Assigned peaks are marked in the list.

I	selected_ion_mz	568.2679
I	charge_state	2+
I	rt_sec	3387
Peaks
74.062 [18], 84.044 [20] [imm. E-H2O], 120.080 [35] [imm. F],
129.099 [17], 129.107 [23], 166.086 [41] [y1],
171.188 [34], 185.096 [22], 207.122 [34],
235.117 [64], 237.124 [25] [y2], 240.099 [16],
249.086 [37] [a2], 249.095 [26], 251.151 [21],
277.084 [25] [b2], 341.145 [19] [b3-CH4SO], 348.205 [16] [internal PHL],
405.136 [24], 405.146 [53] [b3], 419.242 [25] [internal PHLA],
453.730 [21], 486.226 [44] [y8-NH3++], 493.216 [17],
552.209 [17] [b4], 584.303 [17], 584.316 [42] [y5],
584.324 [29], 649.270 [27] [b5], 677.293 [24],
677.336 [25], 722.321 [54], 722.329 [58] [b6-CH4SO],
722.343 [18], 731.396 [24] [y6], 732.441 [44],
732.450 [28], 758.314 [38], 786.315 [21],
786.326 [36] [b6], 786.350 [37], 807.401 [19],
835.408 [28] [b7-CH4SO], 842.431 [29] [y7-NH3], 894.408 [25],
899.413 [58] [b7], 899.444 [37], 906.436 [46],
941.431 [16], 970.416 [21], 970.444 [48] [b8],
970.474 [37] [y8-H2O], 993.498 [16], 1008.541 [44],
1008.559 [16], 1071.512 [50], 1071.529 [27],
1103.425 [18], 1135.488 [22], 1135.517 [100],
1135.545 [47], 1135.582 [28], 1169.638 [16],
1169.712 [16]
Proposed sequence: M(ox)EQFPHLAF (99%)
PTMs: oxidation on M1
Chemical formula: C53H74N12O14S
Precursor error: +3.9 ppm
Explained intensity: 38%
Bond coverage: 7 of 8
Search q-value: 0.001

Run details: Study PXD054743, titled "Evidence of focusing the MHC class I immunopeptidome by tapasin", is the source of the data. Sample origin: Homo sapiens. Sample conditions: strain: LCL 721.220; material: B-lymphoblast cell line; genotype: HLA-B*44:05 W147A mutant with tapasin; extract: MHC class I immunoaffinity purified peptides, acid eluted; fraction: 1. The analysis was done without digesting the sample with a protease. Instrument for these spectra: TripleTOF 5600.